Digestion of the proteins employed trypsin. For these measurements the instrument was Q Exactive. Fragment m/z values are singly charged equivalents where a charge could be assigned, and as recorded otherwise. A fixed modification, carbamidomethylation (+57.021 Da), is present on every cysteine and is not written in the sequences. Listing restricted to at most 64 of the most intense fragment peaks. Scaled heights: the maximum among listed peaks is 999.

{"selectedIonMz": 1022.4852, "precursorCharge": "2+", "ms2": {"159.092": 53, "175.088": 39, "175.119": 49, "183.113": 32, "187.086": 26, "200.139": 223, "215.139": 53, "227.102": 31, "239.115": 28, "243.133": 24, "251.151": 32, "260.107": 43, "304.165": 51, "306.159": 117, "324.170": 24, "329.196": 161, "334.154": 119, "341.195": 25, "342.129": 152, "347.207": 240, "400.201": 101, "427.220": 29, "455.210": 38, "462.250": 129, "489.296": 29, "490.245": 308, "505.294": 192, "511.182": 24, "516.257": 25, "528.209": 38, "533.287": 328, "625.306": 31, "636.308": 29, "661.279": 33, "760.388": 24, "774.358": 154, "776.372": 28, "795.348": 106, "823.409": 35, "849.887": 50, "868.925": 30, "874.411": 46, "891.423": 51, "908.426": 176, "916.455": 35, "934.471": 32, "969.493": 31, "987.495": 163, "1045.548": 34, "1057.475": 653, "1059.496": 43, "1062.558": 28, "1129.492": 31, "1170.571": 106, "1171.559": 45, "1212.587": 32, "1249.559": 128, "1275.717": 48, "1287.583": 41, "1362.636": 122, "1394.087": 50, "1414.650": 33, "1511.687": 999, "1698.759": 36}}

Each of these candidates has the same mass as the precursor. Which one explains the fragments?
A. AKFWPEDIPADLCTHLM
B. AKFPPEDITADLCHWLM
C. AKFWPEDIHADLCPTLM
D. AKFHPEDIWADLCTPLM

A, that is, AKFWPEDIPADLCTHLM. The number of matched b and y ions is 13 for A, 3 for B, 10 for C and 3 for D.

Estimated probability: 99%
Fragment assignments: 1511.69 [y13], 1057.48 [y9], 533.29 [b4], 347.21 [b3], 200.14 [b2], 505.29 [a4], 987.50 [b8], 329.20 [b3-18], 774.36 [y6], 342.13 [int. PED], 462.25 [int. KFW], 334.15 [int. FW], 306.16 [int. FW-28], 1170.57 [y10], 400.20 [y3], 159.09 [imm W], 891.42 [b15(2+)], 874.41 [b7], 528.21 [int. WPED], 455.21 [int. PEDI], 1414.65 [y12], 661.28 [y5], 251.15 [int. HL], 183.11 [b2-17], 227.10 [int. PE], 969.49 [b8-18], 239.12 [int. TH], 516.26 [b4-17]